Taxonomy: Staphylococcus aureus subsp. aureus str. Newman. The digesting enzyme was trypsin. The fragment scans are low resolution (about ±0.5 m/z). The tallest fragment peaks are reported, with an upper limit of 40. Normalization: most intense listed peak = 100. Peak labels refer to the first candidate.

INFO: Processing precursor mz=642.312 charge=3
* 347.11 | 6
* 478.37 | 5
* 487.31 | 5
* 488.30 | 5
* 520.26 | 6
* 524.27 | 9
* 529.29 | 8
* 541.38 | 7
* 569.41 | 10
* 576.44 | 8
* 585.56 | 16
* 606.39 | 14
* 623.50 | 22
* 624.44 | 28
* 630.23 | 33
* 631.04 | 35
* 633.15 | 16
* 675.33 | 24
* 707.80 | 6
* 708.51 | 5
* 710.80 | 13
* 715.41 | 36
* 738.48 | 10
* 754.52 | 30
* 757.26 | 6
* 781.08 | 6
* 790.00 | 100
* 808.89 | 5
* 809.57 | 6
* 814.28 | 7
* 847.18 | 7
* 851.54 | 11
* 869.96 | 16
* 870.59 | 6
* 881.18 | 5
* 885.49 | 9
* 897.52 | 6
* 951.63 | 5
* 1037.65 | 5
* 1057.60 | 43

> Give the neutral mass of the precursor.
1923.914 Da, which is the difference m/z − 1.00728 multiplied by 3.

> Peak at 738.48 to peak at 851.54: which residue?
The gap equals 113.06 and corresponds to leucine or isoleucine (L/I), which has a residue mass of 113.08.

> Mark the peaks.
524.27 -> y4; 738.48 -> y6 +TL; 851.54 -> y7 +I; 675.33 -> y12^2; 710.80 -> y13^2 +A; 754.52 -> y14^2 +S; 790.00 -> y15^2 +A; 869.96 -> y16^2 +C[+57.0215]; 347.11 -> b2 +WC[+57.0215]; 781.08 -> y15-H2O^2; 487.31 -> b4-H2O; 585.56 -> b11-H2O^2

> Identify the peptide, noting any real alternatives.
{"WC[+57.0215]ASAGLDNVITLSDHR[+10.0083]": "99%"}

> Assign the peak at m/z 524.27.
Peak at m/z 524.27, assigned y4: the last 4 residues (SDHR), charge 1+.

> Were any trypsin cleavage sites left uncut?
No, none.